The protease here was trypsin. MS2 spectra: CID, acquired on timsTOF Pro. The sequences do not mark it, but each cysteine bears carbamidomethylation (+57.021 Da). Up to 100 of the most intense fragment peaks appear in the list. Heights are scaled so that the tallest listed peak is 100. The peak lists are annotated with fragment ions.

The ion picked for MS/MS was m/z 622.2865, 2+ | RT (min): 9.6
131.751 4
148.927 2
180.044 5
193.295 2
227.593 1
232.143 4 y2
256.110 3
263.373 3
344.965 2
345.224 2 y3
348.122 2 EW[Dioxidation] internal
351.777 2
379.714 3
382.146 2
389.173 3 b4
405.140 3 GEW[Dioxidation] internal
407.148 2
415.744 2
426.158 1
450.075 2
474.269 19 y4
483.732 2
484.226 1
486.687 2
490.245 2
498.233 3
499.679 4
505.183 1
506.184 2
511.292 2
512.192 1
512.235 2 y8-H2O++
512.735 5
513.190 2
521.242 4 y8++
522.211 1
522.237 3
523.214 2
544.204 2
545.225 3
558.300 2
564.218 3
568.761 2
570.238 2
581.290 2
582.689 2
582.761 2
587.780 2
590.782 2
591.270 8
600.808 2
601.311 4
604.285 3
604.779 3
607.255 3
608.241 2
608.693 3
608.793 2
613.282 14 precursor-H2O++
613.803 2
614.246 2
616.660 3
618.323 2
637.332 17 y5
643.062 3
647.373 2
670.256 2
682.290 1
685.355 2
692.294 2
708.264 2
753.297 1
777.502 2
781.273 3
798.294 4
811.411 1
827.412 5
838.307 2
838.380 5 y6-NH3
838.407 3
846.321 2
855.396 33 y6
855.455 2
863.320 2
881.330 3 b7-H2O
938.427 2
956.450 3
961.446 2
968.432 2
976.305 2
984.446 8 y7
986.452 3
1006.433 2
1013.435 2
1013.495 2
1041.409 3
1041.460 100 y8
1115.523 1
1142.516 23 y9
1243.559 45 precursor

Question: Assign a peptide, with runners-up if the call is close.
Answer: TTGEW[Dioxidation]YEIGR
Match probability: 0.90

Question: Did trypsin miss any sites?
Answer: The peptide contains none.

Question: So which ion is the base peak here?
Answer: m/z 1041.460 represents y8, namely the last 8 residues (GEWYEIGR), charge 1+.

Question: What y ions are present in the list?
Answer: y2, y3, y4, y5, y6, y7, y8 and y9.

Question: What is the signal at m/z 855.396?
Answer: Peak m/z 855.396 -> y6: the last 6 residues (WYEIGR), charge 1+.